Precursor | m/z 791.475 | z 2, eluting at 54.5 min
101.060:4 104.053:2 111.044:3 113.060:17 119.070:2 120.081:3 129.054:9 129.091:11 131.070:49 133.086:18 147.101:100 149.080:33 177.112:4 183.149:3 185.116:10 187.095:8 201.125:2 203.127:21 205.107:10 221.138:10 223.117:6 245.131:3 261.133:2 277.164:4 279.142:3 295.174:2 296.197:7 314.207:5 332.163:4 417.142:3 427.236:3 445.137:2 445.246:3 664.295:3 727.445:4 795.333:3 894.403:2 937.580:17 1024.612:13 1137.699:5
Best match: LSLMLSPIPAVALTR, strong
Elemental formula: C72H128N18O19S
Calculated monoisotopic mass: 1580.9324 Da
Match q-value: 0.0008
Measured neutral mass: 1580.935 Da
Ions assigned: 937.580 (y_9), 1024.612 (y_10), 296.197 (b_3-H2O), 1137.699 (y_11), 314.207 (b_3), 727.445 (y_7), 445.246 (b_4), 427.236 (b_4-H2O), 201.125 (b_2), 104.053 (immonium M)

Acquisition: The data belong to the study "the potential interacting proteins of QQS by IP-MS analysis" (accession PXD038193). This sample is of Arabidopsis thaliana origin. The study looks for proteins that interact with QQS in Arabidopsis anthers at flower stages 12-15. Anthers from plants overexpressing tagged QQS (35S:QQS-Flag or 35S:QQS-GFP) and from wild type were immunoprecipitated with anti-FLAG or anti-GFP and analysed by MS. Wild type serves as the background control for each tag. Digestion: trypsin. MS instrument: LTQ | fragmentation: HCD.